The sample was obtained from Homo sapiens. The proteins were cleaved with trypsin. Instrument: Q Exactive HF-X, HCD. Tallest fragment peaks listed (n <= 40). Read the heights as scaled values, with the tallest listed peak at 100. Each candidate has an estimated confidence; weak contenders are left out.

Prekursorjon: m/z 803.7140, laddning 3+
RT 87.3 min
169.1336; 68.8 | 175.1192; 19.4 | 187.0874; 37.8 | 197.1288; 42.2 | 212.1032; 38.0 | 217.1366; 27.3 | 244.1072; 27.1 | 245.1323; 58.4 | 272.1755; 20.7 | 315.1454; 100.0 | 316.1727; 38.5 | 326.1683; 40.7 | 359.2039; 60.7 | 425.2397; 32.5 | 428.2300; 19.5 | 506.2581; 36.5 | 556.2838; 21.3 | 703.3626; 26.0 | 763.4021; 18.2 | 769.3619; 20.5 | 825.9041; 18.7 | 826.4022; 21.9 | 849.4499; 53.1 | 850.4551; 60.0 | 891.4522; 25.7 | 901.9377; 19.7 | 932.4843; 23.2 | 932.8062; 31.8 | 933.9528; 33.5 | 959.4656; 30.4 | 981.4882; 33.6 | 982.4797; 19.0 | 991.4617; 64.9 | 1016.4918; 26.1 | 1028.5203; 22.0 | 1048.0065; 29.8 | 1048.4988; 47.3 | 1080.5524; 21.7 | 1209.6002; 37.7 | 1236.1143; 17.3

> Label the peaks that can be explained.
175.1192 -> y1; 359.2039 -> y3; 763.4021 -> y6; 891.4522 -> y7; 1028.5203 -> y8; 769.3619 -> y12²⁺; 825.9041 -> y13²⁺; 933.9528 -> y15²⁺; 991.4617 -> y16²⁺; 1048.0065 -> y17²⁺; 315.1454 -> b3; 428.2300 -> b4; 506.2581 -> y8-NH3²⁺; 556.2838 -> y9-H2O²⁺; 826.4022 -> y13²⁺ iso1; 1048.4988 -> y17²⁺ iso1

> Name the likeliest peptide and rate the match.
- AGWLDSELNM(ox)FTHQYLQPSR - secure, 99%

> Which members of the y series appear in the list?
y1, y3, y6, y7, y8, y12, y13, y15, y16 and y17.

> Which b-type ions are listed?
b3 and b4.